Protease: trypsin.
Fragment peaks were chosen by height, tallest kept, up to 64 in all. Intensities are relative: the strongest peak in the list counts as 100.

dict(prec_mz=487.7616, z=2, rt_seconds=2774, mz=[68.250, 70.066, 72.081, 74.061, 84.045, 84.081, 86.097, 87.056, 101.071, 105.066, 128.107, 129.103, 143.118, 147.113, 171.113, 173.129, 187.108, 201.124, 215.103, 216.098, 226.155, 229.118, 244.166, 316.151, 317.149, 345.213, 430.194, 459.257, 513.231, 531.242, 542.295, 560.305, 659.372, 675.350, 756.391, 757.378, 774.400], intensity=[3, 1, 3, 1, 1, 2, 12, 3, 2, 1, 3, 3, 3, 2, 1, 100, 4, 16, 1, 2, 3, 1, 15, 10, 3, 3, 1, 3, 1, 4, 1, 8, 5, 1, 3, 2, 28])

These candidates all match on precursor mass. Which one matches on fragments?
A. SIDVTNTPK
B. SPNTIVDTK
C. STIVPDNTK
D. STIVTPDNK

Pick A, SIDVTNTPK. In terms of matched b and y ions, the counts are 9 for A, 1 for B, 1 for C and 1 for D.

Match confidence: 99%
Matched peaks:
y1	147.113
y2	244.166
y3	345.213
y4	459.257
y5	560.305
y6	659.372
y7	774.400
b2	201.124
b3	316.151
y1-H2O	129.103
y2-H2O	226.155
y5-H2O	542.295
y7-H2O	756.391
y7-NH3	757.378
a2	173.129
int(DV-CO)	187.108
int(DV)	215.103
int(TN)	216.098
int(ID)	229.118
int(DVTN)	430.194
immonium P	70.066
immonium V	72.081
immonium T	74.061
immonium K-NH3	84.081
immonium L/I	86.097
immonium N	87.056